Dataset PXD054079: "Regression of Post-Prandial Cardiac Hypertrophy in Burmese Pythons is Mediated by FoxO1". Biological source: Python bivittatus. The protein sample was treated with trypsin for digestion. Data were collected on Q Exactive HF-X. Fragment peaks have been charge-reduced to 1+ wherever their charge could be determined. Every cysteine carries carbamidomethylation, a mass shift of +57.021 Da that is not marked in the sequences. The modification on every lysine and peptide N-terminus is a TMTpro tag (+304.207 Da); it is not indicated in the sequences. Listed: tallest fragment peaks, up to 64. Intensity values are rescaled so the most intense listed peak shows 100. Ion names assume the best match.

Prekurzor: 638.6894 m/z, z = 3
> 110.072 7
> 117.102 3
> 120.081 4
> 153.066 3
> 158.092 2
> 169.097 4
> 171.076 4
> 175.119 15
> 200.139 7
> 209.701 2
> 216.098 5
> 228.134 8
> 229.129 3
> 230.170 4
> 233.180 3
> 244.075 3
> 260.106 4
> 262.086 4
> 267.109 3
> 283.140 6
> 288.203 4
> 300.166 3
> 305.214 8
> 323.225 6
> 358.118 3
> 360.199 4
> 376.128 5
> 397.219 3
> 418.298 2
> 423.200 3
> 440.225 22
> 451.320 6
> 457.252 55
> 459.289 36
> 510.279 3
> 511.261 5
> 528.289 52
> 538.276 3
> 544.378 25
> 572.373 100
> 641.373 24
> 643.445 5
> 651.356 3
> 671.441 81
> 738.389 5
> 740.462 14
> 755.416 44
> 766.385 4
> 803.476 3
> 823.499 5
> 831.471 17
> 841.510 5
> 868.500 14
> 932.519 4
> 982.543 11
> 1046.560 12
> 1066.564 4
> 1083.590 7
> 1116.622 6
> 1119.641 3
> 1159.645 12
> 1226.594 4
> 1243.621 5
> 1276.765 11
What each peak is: y1 +R (175.119), y3 +GQ (360.199), y4 +P (457.252), y4^2+ (229.129), y5 +A (528.289), y6 +I (641.373), y7 +N (755.416), y8 +L (868.500), y9 +N (982.543), y10 +T (1083.590), y11 +C (1243.621), b2 +PG (459.289), b3 +I (572.373), b4 +V (671.441), b5 +C (831.471), b6 +T (932.519), b7 +N (1046.560), b8 +L (1159.645), y1-NH3 (158.092), y4-NH3 (440.225), y5-NH3 (511.261), y7-NH3 (738.389), y10-NH3 (1066.564), y11-NH3 (1226.594), a3 (544.378), a4 (643.445), a5 (803.476), internal AP (169.097), internal NL-CO (200.139), internal TN (216.098), internal NL (228.134), internal CT-H2O (244.075), internal VC (260.106), internal CT (262.086), internal PGQ (283.140), internal CTN-H2O (358.118), internal CTN (376.128), whole tag (305.214)
Rank 1: PGIVCTNLNIAPGQR
Match confidence: 0.99
Other candidates: nothing close
Mods: only the fixed ones | Elemental formula: C76[13C]7H141N23[15N]2O24S | Calculated mass: 1913.0478 Da | Error: -0.7 ppm | Cleavages seen: 12 of 14 | Neutral mass: 1913.046 Da